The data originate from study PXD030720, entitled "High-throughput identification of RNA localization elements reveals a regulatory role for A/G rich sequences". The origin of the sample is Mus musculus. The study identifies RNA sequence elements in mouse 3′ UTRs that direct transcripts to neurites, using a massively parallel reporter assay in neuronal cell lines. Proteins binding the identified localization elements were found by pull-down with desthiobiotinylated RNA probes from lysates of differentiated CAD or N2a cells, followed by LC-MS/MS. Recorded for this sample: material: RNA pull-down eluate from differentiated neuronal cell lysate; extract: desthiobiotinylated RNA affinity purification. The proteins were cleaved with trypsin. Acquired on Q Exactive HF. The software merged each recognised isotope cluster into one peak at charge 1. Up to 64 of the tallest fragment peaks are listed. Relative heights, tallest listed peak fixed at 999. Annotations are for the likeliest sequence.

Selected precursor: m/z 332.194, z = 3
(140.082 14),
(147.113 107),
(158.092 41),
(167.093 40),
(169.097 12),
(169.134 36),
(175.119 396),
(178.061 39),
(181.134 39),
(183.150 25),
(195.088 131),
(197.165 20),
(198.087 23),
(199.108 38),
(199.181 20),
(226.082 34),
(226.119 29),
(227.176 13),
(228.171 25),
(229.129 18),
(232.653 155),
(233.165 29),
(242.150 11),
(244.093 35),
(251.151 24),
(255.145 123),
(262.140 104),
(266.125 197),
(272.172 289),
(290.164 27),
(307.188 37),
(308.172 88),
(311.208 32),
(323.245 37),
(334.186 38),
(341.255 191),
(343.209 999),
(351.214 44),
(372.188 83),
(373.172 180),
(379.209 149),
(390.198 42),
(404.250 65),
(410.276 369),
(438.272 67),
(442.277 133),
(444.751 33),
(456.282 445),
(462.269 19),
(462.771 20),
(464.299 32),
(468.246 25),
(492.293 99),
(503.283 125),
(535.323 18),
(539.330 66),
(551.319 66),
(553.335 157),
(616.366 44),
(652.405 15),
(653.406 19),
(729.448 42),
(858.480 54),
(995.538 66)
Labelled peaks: 147.113 y1+, 262.140 y2+, 390.198 y3+, 503.283 y4+, 616.366 y5+, 729.448 y6+, 462.269 y8++, 266.125 b3+, 379.209 b4+, 492.293 b5+, 372.188 y3-H2O+, 373.172 y3-NH3+, 351.214 a4+, 464.299 a5+, 462.771 y8++ isotope
Call: AGHLILQDK
Probability correct: 0.99
Other contenders: n/a
PTMs: none; Backbone bonds with an ion: 7 of 8; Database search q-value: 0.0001; Protein's organism: Mus musculus; Neutral mass: 993.560 Da; Residues whose order the peaks leave open: G2-H3